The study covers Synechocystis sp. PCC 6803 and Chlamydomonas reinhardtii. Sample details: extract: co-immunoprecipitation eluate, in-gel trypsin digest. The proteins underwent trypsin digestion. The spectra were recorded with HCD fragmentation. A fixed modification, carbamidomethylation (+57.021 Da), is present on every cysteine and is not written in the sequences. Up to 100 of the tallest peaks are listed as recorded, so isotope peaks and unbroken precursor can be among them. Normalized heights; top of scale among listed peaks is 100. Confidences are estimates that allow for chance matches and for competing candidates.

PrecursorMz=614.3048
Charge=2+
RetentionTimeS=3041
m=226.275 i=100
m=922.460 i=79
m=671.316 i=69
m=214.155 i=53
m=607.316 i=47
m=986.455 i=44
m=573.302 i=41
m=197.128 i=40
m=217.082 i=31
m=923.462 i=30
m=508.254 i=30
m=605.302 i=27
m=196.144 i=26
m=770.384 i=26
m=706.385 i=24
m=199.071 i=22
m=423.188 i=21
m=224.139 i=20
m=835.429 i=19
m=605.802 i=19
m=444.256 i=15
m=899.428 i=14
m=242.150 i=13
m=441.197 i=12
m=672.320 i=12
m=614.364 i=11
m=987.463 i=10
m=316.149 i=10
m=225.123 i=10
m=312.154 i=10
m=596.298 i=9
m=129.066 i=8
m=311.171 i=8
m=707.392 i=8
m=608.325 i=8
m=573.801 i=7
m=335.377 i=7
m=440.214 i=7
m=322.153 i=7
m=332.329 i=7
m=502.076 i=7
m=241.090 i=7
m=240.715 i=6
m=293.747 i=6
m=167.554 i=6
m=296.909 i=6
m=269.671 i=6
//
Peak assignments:
322.153	y2
508.254	y4
671.316	y5
770.384	y6
899.428	y7
986.455	y8
242.150	b2
444.256	y4-64
607.316	y5-64
706.385	y6-64
835.429	y7-64
922.460	y8-64
224.139	b2-18
225.123	b2-17
311.171	b3-18
312.154	b3-17
440.214	b4-18
441.197	b4-17
214.155	a2
605.302	prec-18^2+
316.149	internal SEV
605.802	prec-18^2+ isotope
608.325	y5-64 isotope
672.320	y5 isotope
707.392	y6-64 isotope
923.462	y8-64 isotope
987.463	y8 isotope
Plausible peptides:
* QLSEVYSVM[+15.9949]R | 0.99
Formula: C52H86N14O18S
Theoretical neutral mass: 1226.5965 Da
Precursor error: -1.2 ppm
Explained intensity: 63%
Bond coverage: 6 of 9
Observed mass: 1226.595 Da
Residues the ladder does not order: Q1-L2, S7-V8, M9-R10